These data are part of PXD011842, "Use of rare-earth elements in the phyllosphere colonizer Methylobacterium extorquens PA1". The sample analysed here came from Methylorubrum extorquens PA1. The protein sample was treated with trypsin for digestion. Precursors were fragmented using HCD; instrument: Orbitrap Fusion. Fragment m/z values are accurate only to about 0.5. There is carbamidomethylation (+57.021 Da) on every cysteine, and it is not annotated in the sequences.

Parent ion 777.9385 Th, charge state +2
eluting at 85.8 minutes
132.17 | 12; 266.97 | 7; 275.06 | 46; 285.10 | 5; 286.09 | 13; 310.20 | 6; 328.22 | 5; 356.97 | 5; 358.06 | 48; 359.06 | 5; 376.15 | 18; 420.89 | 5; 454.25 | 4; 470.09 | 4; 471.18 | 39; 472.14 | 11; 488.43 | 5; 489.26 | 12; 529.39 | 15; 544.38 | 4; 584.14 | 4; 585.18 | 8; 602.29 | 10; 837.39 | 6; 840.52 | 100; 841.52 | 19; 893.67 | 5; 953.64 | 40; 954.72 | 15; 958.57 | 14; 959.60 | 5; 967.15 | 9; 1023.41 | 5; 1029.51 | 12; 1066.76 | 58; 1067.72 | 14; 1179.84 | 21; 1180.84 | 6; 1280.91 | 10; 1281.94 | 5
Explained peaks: 529.39 = y5 | 840.52 = y8 +PVD | 420.89 = y8++ | 953.64 = y9 +L | 1066.76 = y10 +I | 1179.84 = y11 +I | 1280.91 = y12 +T | 275.06 = b2 +NC | 376.15 = b3 +T | 489.26 = b4 +I | 602.29 = b5 +I | 328.22 = y3-NH3 | 358.06 = b3-H2O | 471.18 = b4-H2O | 585.18 = b5-NH3 | 893.67 = b8-H2O | 841.52 = y8 isotope | 954.72 = y9 isotope | 1067.72 = y10 isotope | 1180.84 = y11 isotope | 1281.94 = y12 isotope
Best hit: NCTIILPVDALVAR (90%)
Modifications: only the fixed ones
Error: +1.6 ppm
Bond coverage: 6 of 13
Source protein: Phosphoglycerate kinase (pgk, A9W5A7)
Order not fixed by the main ion series: N1-C2, P7-D9, A10-R14